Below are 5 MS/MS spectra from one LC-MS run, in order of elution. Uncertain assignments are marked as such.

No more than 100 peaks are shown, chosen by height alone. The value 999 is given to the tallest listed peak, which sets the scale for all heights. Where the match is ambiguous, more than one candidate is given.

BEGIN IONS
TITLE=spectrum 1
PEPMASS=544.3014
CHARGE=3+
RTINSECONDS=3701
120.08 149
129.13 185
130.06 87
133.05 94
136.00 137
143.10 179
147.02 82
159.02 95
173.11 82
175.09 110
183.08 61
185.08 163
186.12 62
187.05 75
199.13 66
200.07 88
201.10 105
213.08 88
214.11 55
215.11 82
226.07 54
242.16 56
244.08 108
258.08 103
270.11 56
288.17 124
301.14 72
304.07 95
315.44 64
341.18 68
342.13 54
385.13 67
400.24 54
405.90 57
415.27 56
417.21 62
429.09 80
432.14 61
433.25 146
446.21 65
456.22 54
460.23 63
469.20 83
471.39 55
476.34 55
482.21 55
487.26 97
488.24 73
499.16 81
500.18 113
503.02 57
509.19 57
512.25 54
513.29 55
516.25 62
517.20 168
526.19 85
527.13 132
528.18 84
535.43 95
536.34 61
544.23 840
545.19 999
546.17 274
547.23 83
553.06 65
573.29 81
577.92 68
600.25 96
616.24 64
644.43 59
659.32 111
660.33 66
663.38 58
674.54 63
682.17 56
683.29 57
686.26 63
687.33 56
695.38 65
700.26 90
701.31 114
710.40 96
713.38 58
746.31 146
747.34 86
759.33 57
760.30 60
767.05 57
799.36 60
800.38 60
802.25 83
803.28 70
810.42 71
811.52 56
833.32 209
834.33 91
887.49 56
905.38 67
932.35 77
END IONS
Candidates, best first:
#1 LKGDFPYPIIAD(cam)PK	65%
Matched peaks: 120.08 [F immonium], 136.00 [Y immonium], 147.02 [y1], 226.07 [y2-H2O], 242.16 [b2], 244.08 [y2], 405.90 [y7++], 487.26 [y4 or y8++], 516.25 [b9++], 600.25 [y5], 695.38 [y12++], 713.38 [y6], 759.33 [y13++], 810.42 [y7]

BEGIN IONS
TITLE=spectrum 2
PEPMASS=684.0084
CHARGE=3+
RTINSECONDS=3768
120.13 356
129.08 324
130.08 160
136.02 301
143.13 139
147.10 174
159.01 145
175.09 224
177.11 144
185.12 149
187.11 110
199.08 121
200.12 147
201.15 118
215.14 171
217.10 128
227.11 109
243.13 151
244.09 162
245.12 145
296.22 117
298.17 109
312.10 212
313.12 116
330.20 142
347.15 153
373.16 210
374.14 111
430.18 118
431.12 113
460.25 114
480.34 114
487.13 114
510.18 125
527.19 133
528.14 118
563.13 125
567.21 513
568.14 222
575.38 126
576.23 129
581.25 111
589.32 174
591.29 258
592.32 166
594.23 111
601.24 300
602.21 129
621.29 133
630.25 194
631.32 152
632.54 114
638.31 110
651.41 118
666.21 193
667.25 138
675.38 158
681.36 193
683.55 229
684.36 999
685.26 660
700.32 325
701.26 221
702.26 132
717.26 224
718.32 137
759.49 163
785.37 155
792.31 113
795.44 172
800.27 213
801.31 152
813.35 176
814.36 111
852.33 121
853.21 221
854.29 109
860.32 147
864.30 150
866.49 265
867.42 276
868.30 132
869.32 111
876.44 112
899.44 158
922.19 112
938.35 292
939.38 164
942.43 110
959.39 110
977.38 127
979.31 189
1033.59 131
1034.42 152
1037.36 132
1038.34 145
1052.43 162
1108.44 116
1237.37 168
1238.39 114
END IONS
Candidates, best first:
#1 (cam)-RVFEQFDEELVNNPTR	65%
Matched peaks: 120.13 [F immonium], 175.09 [y1], 187.11 [y3++], 244.09 [y4++], 373.16 [y3], 460.25 [b3], 487.13 [y4], 589.32 [b4], 594.23 [y10++], 601.24 [y5], 602.21 [y5 13C], 700.32 [y6], 717.26 [b5], 718.32 [b5 13C], 813.35 [y7], 814.36 [y7 13C], 864.30 [b6], 938.35 [b15++], 942.43 [y8], 979.31 [b7], 1108.44 [b8]

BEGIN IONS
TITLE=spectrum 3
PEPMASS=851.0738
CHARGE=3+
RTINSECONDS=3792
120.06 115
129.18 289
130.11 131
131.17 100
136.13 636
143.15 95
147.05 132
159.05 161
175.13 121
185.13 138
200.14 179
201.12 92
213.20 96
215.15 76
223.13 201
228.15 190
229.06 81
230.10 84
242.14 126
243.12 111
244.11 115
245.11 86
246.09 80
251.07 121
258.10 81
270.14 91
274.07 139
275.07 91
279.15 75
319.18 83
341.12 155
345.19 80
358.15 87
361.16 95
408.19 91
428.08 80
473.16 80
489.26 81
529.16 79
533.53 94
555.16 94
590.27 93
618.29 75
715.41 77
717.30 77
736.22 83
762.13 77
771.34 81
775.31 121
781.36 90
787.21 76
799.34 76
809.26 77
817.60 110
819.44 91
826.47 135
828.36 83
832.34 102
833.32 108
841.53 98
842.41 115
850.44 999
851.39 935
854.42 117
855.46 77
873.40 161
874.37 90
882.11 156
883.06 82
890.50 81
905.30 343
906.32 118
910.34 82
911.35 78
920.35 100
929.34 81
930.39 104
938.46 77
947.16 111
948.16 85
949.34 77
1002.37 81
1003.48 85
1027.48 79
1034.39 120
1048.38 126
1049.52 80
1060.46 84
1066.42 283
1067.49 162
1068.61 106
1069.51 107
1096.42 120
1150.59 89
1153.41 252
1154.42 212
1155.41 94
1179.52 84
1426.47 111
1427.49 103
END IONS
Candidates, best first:
#1 YSYDELQNNEDLPDHLDLTKK via the M+1 peak	99%
Matched peaks: 129.18 [y1-H2O], 136.13 [Y immonium], 147.05 [y1], 223.13 [a2], 251.07 [b2], 489.26 [y4], 529.16 [b4], 590.27 [y10++], 717.30 [y6], 771.34 [b6], 826.47 [y14++], 854.42 [y7], 855.46 [y7 13C], 890.50 [y15++], 947.16 [y16++], 1066.42 [y9], 1067.49 [y9 13C], 1150.59 [y19++], 1179.52 [y10]

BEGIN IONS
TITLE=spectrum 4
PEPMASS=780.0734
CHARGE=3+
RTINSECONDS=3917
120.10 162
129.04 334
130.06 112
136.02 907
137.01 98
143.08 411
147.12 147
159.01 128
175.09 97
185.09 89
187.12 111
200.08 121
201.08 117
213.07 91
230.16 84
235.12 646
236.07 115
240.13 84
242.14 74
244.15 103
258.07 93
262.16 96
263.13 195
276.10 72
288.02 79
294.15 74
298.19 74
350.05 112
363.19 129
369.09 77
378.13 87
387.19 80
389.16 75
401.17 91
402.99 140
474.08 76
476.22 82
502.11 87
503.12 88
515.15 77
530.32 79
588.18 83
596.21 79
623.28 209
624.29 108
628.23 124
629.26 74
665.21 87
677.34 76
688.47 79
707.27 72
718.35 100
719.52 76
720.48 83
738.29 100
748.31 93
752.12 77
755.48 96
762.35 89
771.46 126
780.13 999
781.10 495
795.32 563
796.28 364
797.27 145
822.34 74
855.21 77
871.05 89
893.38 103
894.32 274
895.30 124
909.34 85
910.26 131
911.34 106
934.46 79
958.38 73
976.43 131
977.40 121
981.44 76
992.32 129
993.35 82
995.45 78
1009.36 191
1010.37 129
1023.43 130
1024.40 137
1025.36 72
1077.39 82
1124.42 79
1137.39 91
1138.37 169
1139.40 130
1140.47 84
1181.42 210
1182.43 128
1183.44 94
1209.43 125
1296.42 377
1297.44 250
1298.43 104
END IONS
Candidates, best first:
#1 (cam)-LSESNLQASAEQLNSLHQAIK	45%
#2 LSE(cam)SNLQASAEQLNSLHQAIK	25%
Matched peaks under the best match: 129.04 [y1-H2O], 143.08 [a1], 147.12 [y1], 230.16 [y4++ or a2], 258.07 [b2], 369.09 [b3-H2O], 387.19 [b3], 474.08 [b4], 588.18 [b5], 596.21 [y5], 755.48 [y14++], 893.38 [y8-NH3], 910.26 [y8], 976.43 [y18++], 1023.43 [y9]

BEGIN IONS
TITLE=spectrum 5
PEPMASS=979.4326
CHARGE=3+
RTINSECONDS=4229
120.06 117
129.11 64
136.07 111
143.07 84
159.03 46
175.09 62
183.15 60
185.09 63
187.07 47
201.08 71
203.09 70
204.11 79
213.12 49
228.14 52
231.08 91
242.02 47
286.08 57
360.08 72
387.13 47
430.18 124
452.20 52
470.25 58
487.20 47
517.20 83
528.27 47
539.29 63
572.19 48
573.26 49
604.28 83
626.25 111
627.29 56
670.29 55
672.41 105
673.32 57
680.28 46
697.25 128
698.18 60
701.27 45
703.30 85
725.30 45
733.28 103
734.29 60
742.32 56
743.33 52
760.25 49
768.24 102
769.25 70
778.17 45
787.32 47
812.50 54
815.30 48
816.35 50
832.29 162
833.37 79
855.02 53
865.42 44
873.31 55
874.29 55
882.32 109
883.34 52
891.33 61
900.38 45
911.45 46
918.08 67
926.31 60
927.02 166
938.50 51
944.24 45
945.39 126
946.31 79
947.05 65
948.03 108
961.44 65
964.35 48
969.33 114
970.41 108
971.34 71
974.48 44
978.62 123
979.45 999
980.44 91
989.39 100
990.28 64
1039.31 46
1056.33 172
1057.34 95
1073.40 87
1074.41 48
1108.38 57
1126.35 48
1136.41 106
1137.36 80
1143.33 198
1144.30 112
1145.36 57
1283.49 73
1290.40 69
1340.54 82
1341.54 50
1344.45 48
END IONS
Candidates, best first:
#1 LGFTHFGTQFYGEC(cam)FSSSNAASSYNR via the M+1 peak	99%
Matched peaks: 120.06 [F immonium], 136.07 [Y immonium], 143.07 [a2], 175.09 [y1], 452.20 [y3], 539.29 [y4], 572.19 [y11++], 626.25 [y5], 627.29 [y5 13C], 680.28 [y6-NH3], 697.25 [y6], 698.18 [y6 13C], 703.30 [b6], 742.32 [b7-H2O], 760.25 [b7], 768.24 [y7], 873.31 [y23+++], 882.32 [y8], 883.34 [y8 13C], 900.38 [y16++], 969.33 [y9], 989.39 [b9], 990.28 [b9 13C], 1039.31 [y10-NH3], 1056.33 [y10], 1057.34 [y10 13C], 1126.35 [y11-NH3], 1136.41 [b10], 1137.36 [b10 13C], 1143.33 [y11], 1144.30 [y11 13C], 1290.40 [y12]

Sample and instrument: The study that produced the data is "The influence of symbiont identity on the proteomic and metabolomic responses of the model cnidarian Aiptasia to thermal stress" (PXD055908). Source organism: Exaiptasia diaphana. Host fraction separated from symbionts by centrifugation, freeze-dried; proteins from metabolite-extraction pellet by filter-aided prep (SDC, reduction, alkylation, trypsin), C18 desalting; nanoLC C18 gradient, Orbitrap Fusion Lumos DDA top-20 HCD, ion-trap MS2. Experimental condition: material: host tissue fraction (symbionts removed). Digestion of the proteins employed trypsin. Data were collected with HCD fragmentation on Orbitrap Fusion Lumos. Fragment m/z values are accurate only to about 0.5.